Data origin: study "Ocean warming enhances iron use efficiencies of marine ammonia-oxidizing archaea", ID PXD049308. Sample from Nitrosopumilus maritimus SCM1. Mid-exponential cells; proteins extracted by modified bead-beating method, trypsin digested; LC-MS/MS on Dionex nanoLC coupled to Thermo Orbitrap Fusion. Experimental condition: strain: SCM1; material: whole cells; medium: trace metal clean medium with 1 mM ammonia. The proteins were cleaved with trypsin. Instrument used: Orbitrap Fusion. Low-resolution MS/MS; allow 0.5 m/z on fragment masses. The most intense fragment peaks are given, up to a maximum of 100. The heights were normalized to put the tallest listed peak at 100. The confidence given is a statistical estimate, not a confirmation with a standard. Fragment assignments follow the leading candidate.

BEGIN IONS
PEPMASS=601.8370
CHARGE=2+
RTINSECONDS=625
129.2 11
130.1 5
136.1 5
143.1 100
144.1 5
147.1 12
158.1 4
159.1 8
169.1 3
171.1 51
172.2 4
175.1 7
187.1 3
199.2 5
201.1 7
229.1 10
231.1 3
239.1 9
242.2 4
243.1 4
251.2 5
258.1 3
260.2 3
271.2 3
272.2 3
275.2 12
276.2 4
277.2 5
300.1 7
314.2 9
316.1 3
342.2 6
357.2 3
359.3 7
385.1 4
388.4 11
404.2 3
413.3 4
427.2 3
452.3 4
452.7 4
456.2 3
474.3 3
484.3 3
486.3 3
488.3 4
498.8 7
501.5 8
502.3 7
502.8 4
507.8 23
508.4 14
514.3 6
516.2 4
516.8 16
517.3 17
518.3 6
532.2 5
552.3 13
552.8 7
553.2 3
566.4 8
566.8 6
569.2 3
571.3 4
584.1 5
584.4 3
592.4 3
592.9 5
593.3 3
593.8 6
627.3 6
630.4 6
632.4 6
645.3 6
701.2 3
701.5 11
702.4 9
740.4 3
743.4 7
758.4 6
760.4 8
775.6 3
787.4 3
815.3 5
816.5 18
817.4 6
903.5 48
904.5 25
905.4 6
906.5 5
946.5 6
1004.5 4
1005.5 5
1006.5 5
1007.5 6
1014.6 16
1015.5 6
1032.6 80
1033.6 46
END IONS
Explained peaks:
y(1): 147.1
y(2): 275.2
y(3): 388.4
y(4): 501.5
y(5): 630.4
y(6): 701.5
y(7): 816.5
y(8): 903.5
y(9): 1032.6
y(9)²⁺: 516.8
y(10)²⁺: 566.4
b(2): 171.1
b(3): 300.1
b(5): 502.3
b(8): 815.3
y(1)-H2O: 129.2
y(9)-H2O: 1014.6
y(9)-H2O²⁺: 507.8
b(5)-H2O: 484.3
a(2): 143.1
a(3): 272.2
a(4): 359.3
y(7) 13C: 817.4
y(8) 13C: 904.5
y(9) 13C: 1033.6
Candidates:
  AVESDAELLKK, probability 0.99
Modified residues: none
Elemental formula: C52H91N13O19
Theoretical neutral mass: 1201.6554 Da
Precursor mass error: +3.3 ppm
Explained intensity: 58%
Bond coverage: 10 of 10
Protein match: Uncharacterized protein (Nmar_1590, A9A608)
Protein positions: 80-90